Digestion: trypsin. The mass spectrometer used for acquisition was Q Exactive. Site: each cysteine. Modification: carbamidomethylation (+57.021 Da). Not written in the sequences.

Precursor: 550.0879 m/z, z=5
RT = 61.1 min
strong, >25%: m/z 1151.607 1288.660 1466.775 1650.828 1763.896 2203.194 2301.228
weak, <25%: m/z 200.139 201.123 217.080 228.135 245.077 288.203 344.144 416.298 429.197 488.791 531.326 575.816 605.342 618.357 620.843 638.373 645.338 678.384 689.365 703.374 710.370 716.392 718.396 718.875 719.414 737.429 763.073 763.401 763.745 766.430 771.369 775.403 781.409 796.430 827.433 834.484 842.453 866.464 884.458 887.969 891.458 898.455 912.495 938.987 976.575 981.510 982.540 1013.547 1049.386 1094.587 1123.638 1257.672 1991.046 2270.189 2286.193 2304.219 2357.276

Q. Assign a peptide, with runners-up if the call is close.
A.
1) VDEVQGKNLLTNFHGLDFTSDKLR (99%)

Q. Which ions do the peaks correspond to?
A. y2 288.20; y3 416.30; y4 531.33; y5 618.36; y6 719.41; y7 866.46; y8 981.51; y9 1094.59; y10 1151.61; y11 1288.66; y13²⁺ 775.40; y14 1650.83; y15 1763.90; y16²⁺ 938.99; y17 1991.05; y20 2304.22; b3 344.14; b19³⁺ 710.37; y3-NH3²⁺ 200.14; y20-H2O 2286.19; y22-H2O²⁺ 1257.67

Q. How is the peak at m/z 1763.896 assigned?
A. Assignment for m/z 1763.896: y15, i.e. the last 15 residues (LTNFHGLDFTSDKLR), charge 1+.

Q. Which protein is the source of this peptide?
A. Small ribosomal subunit protein eS1 (RPS1, P40910), residues 88 to 111.

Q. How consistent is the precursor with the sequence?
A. The theoretical value, m/z 550.0890, yields a relative error of -2.0 ppm.

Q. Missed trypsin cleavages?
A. The enzyme failed to cut after K7 and K22, giving a count of 2.